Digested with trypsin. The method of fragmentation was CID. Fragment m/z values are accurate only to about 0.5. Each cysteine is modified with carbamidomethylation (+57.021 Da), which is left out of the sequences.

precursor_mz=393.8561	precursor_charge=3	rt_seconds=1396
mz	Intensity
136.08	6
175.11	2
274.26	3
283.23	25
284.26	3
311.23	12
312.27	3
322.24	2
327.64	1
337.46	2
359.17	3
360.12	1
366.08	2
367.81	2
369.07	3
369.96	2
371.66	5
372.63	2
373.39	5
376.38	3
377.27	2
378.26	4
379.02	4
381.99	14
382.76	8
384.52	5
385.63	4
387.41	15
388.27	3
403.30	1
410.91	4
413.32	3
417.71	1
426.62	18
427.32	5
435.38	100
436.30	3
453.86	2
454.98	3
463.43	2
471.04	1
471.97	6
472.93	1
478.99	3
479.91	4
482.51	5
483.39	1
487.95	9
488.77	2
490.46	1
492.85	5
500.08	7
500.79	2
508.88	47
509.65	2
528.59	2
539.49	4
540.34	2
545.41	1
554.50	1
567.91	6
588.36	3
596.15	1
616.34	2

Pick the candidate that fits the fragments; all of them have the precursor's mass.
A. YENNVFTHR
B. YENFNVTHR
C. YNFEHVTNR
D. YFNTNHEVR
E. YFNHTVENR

Best fit: D

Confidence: 99%
Explained peaks:
- 274.26: y_2
- 283.23: a_2
- 311.23: b_2
- 378.26: y_6++
- 426.62: y_7-H2O++ or y_7-NH3++
- 435.38: y_7++
- 508.88: y_8++